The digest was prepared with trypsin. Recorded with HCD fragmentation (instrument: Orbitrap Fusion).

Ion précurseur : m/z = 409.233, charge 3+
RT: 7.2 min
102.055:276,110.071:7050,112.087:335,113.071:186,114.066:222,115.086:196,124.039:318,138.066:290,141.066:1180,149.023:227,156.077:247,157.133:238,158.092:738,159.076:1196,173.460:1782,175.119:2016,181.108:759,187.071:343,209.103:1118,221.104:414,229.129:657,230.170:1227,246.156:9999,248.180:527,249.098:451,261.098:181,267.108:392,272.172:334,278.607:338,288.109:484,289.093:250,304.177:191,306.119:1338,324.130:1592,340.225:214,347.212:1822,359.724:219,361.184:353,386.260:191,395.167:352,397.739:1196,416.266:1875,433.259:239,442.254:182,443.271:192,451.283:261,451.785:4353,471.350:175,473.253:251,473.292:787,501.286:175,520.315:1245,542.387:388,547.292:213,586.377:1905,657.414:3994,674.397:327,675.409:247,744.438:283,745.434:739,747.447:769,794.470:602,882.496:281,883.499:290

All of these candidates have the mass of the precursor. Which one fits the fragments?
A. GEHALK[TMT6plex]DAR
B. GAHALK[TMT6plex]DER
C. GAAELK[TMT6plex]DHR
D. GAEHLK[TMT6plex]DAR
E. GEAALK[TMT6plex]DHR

Best fit: A
Matched ions (b and y): 11 for A, 1 for B, 1 for C, 7 for D and 3 for E.

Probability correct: 99%
Fragment annotation: y2 (246.16), imm(H) (110.07), y6(2+) (451.79), int ALK[TMT6plex]D (657.41), y1 (175.12), int LK[TMT6plex]D (586.38), y5(2+) (416.27), y7(3+) (347.21), b3 (324.13), b3-18 (306.12), y7(2+) (520.32), whole tag (230.17), a2 (159.08), int HA (209.10), int K[TMT6plex]D (473.29), int HA-28 (181.11), y1-17 (158.09), y2-17 (229.13), int EH-18 (249.10), int EH (267.11), int ALK[TMT6plex] (542.39), y3 (361.18), b4 (395.17), b2 (187.07), imm(R-17) (112.09), imm(E) (102.06), b6(2+) (433.26), y4(2+) (359.72), y6-17(2+) (443.27), int LK[TMT6plex] (471.35)